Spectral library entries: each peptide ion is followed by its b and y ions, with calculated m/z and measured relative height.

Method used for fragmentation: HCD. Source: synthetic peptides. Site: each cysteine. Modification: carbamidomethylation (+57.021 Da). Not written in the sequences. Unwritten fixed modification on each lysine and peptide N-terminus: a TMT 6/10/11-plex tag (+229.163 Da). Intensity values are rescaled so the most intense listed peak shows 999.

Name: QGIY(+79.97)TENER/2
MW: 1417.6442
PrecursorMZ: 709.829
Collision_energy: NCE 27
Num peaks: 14
175.119 999 y1+
304.162 170 y2+
358.229 929 b1+
415.250 190 b2+
418.204 579 y3+
528.334 240 b3+
771.364 190 b4+
872.412 100 b5+
891.324 170 y6+
1001.454 410 b6+
1004.408 140 y7+
1061.430 649 y8+
1115.497 130 b7+
1244.540 430 b8+

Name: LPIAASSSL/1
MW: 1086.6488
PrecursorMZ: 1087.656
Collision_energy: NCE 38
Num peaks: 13
219.134 40 y2+
306.166 20 y3+
343.254 999 b1+
393.198 10 y4+
440.307 200 b2+
464.235 10 y5+
535.272 10 y6+
553.391 250 b3+
624.428 260 b4+
695.465 100 b5+
745.409 30 y8+
782.497 50 b6+
869.529 20 b7+

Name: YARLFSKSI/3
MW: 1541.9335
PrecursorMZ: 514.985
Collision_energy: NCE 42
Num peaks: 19
132.102 394 y1+
219.134 333 y2+
310.690 848 b3++
367.232 91 b4++
393.234 848 b1+
405.750 30 y5++
440.766 91 b5++
462.292 121 y6++
464.271 696 b2+
484.282 91 b6++
540.342 91 y7++
575.861 212 y8++
576.392 484 y3+
620.372 151 b3+
663.424 999 y4+
810.492 575 y5+
880.524 61 b5+
923.576 212 y6+
967.556 151 b6+

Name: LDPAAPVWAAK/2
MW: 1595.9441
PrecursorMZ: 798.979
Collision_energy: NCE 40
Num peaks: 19
343.254 190 b1+
376.276 210 y1+
447.313 190 y2+
458.281 999 b2+
518.350 180 y3+
555.334 40 b3+
626.371 150 b4+
697.408 200 b5+
704.429 170 y4+
794.461 20 b6+
803.498 30 y5+
893.529 50 b7+
900.550 220 y6+
971.588 40 y7+
1042.625 10 y8+
1079.609 20 b8+
1139.677 130 y9+
1150.646 10 b9+
1254.704 20 y10+

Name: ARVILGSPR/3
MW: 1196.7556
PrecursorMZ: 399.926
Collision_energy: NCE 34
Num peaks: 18
175.119 250 y1+
229.158 490 b2++
265.158 30 y5++
272.172 100 y2+
278.692 70 b3++
301.207 50 b1+
335.234 90 b4++
359.204 80 y3+
391.776 70 b5++
416.225 999 y4+
420.287 260 b6++
457.308 20 b2+
463.803 839 b7++
512.329 90 b8++
529.309 819 y5+
642.393 220 y6+
741.462 120 y7+
839.566 20 b6+

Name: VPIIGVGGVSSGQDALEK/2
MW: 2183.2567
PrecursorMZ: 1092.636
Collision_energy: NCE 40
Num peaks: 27
329.239 999 b1+
376.276 440 y1+
426.291 170 b2+
505.318 260 y2+
539.375 290 b3+
618.402 180 y3+
652.460 130 b4+
689.440 460 y4+
709.481 160 b5+
804.466 130 y5+
808.549 60 b6+
865.571 30 b7+
922.592 60 b8+
932.525 40 y6+
989.547 130 y7+
1021.661 30 b9+
1076.578 110 y8+
1108.693 20 b10+
1163.611 190 y9+
1262.679 40 y10+
1319.700 60 y11+
1376.722 170 y12+
1475.790 30 y13+
1495.832 20 b14+
1532.812 110 y14+
1645.896 40 y15+
1856.033 60 y17+

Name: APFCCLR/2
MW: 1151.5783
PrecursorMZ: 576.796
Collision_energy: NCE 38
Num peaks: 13
175.119 699 y1+
288.203 200 y2+
301.207 869 b1+
398.260 90 b2+
426.696 80 y6++
448.234 70 y3+
545.328 330 b3+
608.264 100 y4+
705.359 250 b4+
755.333 80 y5+
852.385 999 y6+
865.390 230 b5+
978.474 100 b6+

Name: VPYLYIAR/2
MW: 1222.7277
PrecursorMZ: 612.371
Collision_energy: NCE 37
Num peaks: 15
175.119 310 y1+
246.156 30 y2+
329.239 619 b1+
359.240 20 y3+
426.291 10 b2+
448.255 10 y7++
522.303 40 y4+
589.355 110 b3+
635.388 70 y5+
702.439 210 b4+
798.451 60 y6+
865.502 210 b5+
895.504 999 y7+
978.586 60 b6+
1049.623 70 b7+

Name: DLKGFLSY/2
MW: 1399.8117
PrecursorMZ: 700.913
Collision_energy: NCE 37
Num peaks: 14
182.081 70 y1+
269.113 110 y2+
345.197 430 b1+
436.784 230 b4++
458.281 120 b2+
510.318 999 b5++
566.860 679 b6++
610.376 410 b7++
815.539 20 b3+
872.561 30 b4+
943.545 60 y6+
1019.629 40 b5+
1056.629 110 y7+
1132.713 10 b6+